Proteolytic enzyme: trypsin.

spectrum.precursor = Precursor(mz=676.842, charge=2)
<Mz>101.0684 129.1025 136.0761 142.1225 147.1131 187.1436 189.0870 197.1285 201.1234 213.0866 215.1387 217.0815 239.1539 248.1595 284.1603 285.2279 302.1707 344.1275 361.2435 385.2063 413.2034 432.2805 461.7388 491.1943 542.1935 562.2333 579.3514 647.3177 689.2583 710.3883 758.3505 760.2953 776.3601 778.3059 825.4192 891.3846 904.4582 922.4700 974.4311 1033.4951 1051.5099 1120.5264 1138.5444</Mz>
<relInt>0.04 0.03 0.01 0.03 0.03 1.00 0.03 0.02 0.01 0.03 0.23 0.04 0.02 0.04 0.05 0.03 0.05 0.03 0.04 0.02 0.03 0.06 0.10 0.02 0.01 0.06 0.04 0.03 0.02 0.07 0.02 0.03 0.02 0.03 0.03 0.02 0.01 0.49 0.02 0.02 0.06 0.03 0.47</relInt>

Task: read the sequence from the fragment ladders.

Precursor: m/z 676.842; charge: 2+; neutral mass: 1351.669 Da.

y series | from C-terminus | start H2O + H+ (19.018):
y1 147.1131: +128.0953 = K
y2 248.1595: +101.0464 = T
y3 361.2435: +113.0840 = L/I
y4 432.2805: +71.0370 = A
y5 579.3514: +147.0709 = F
y6 710.3883: +131.0369 = M
y7 825.4192: +115.0309 = D
y8 922.4700: +97.0508 = P
y9 1051.5099: +129.0399 = E
y10 1138.5444: +87.0345 = S
Remaining mass between the last y ion and MH+: 214.13 = a gap (could be L/I + T, in either order)

b series, N-terminal residue first, counted from a proton (1.007):
b2 215.1387: +214.1314 = a gap (could be L/I + T, in either order)
b3 302.1707: +87.0320 = S

Combined: [214.1314]SEPDMFALTK. These steps give only the mass of each gap. L is written for L/I.

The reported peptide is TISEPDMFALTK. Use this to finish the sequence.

TI weighs 214.132, for the gap of 214.1314.
The whole peptide comes to 1351.669 Da, against 1351.669 measured.

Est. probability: 0.99
Fragment annotation: {"y1-H2O": 129.1025, "y1": 147.1131, "a2": 187.1436, "internal SE-CO": 189.0870, "b2-H2O": 197.1285, "internal IS": 201.1234, "internal PD": 213.0866, "b2": 215.1387, "internal SE": 217.0815, "y2": 248.1595, "b3-H2O": 284.1603, "b3": 302.1707, "internal PDM": 344.1275, "y3": 361.2435, "b4-H2O": 413.2034, "y4": 432.2805, "y8++": 461.7388, "internal PDMF": 491.1943, "internal PDMFA": 562.2333, "y5": 579.3514, "y6": 710.3883, "y7": 825.4192, "y8-H2O": 904.4582, "y8": 922.4700, "b9-H2O": 974.4311, "y9-H2O": 1033.4951, "y9": 1051.5099, "y10-H2O": 1120.5264, "y10": 1138.5444}